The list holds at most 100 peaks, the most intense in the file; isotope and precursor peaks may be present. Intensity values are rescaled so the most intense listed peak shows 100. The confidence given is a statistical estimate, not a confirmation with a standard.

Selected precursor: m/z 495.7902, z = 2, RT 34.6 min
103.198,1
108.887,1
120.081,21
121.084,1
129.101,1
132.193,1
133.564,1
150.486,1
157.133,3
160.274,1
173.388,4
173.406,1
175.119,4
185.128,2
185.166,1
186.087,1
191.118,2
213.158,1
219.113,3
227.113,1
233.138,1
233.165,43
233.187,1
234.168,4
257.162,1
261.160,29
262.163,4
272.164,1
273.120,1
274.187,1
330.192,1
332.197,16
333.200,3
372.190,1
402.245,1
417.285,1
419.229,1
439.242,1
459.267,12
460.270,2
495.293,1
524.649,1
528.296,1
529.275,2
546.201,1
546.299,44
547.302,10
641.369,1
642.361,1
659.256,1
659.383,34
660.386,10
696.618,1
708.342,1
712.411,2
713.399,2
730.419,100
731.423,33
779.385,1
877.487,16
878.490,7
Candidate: LFALSGQVR (99%)
Chemical formula: C45H75N13O12
Mass error: +0.0 ppm
Intensity explained: 95%
Identified fragments: 730.419 (y7), 546.299 (y5), 233.165 (a2), 659.383 (y6), 731.423 (y7 13C), 261.160 (b2), 120.081 (Imm-F), 877.487 (y8), 332.197 (b3), 459.267 (y4), 660.386 (y6 13C), 547.302 (y5 13C), 878.490 (y8 13C), 234.168 (a2 13C), 262.163 (b2 13C), 175.119 (y1), 219.113 (FA internal), 157.133 (AL-CO internal), 333.200 (b3 13C), 713.399 (y7-NH3), 460.270 (y4 13C), 712.411 (y7-H2O), 191.118 (FA-CO internal), 529.275 (y5-NH3), 185.128 (AL internal), 642.361 (y6-NH3), 274.187 (y2), 641.369 (y6-H2O), 121.084 (Imm-F 13C), 330.192 (y6++), 257.162 (y2-NH3), 419.229 (FALS internal), 372.190 (SGQV internal), 402.245 (y3), 273.120 (SGQ internal), 186.087 (GQ internal)

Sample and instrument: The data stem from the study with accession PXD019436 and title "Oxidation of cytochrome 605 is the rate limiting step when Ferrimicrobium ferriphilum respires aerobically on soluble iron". Sample origin: Ferrimicrobium acidiphilum DSM 19497. Sample conditions: run type: fraction series; strain: DSM 19497; material: cells; fraction: basic reverse phase fraction 02. Peptides were generated by digestion with trypsin. Fragmentation was carried out by HCD, with Orbitrap Fusion as the instrument.